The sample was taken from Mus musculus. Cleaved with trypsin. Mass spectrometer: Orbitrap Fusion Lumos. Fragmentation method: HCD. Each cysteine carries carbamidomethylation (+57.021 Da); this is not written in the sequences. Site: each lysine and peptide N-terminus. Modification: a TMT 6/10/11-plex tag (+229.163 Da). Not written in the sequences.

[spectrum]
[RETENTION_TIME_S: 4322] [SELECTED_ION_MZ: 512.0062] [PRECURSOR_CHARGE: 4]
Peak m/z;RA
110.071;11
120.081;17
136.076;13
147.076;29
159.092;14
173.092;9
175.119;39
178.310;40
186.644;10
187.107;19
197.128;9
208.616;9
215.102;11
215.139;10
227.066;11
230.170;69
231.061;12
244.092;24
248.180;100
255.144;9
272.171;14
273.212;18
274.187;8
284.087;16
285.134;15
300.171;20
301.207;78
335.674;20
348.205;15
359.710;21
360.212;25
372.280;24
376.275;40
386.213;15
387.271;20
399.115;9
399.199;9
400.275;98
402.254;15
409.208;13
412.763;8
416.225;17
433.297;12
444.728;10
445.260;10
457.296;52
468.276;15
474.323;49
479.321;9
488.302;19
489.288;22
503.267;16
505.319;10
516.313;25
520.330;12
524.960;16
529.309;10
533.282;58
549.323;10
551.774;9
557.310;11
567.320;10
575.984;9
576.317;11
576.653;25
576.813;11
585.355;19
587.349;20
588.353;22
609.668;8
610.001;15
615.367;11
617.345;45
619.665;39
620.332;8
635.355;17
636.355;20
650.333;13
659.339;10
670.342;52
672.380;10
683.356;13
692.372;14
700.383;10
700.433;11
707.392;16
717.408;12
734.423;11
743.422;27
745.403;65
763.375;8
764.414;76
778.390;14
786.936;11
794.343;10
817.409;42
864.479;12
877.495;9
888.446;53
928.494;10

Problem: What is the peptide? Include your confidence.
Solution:
* AVGQDDGADVAFHFNPR - 0.99

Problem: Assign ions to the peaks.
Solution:
  110.071 immonium H
  120.081 immonium F
  175.119 y1+
  230.170 tag ion
  244.092 int DGA
  255.144 y2-NH3+
  272.171 y2+
  273.212 a1+
  301.207 b1+
  335.674 y5++
  372.280 a2+
  386.213 y3+
  400.275 b2+
  409.208 y6++
  444.728 y7++
  457.296 b3+
  533.282 y4+
  551.774 y9++
  585.355 b4+
  670.342 y5+
  683.356 b5-NH3+
  700.383 b5+
  817.409 y6+
  888.446 y7+

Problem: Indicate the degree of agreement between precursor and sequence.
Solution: Computed m/z 512.0064, giving -0.4 ppm error.

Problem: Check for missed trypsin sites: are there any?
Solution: Zero.

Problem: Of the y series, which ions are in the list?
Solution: y1, y2, y3, y4, y5, y6, y7 and y9.

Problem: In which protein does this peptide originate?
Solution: Galectin-4 (Lgals4, Q8K419), residues 51 to 67 (shared; other genes: 1).